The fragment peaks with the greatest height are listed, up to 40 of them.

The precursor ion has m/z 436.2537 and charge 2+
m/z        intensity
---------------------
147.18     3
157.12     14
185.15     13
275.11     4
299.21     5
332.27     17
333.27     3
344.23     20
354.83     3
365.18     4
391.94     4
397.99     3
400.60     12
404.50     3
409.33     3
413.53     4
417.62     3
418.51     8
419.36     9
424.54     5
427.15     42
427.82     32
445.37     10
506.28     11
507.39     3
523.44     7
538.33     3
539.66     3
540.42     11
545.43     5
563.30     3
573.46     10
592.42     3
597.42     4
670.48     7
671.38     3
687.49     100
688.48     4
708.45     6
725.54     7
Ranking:
  ALNQLGQK | very high, 99%
Chemical formula: C37H66N12O12; Mass error: +0.6 ppm; Explained intensity: 70%; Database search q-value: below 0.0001; From protein: N5-carboxyaminoimidazole ribonucleotide synthase (purK, Q99V32); Organism: Staphylococcus aureus; Neutral mass: 870.493 Da
Peak annotations:
- 147.18: y1
- 157.12: a2
- 185.15: b2
- 275.11: y2
- 299.21: b3
- 332.27: y3
- 344.23: y6 2+
- 409.33: b4-H2O
- 427.15: parent-H2O 2+
- 445.37: y4
- 523.44: b5-NH3
- 540.42: b5
- 573.46: y5
- 597.42: b6
- 670.48: y6-NH3
- 671.38: y6-NH3 isotope
- 687.49: y6
- 688.48: y6 isotope
- 708.45: b7-NH3
- 725.54: b7

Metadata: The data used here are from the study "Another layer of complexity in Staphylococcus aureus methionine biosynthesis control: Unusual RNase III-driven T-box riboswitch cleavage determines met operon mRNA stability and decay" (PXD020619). Organism(s): Staphylococcus aureus subsp. aureus str. Newman. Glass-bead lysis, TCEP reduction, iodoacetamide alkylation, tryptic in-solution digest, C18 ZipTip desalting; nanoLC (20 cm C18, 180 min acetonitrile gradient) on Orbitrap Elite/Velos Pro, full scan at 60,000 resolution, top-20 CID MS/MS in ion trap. Peptides were generated by digestion with trypsin. Fragmentation: CID. Low-resolution MS/MS; allow 0.5 m/z on fragment masses.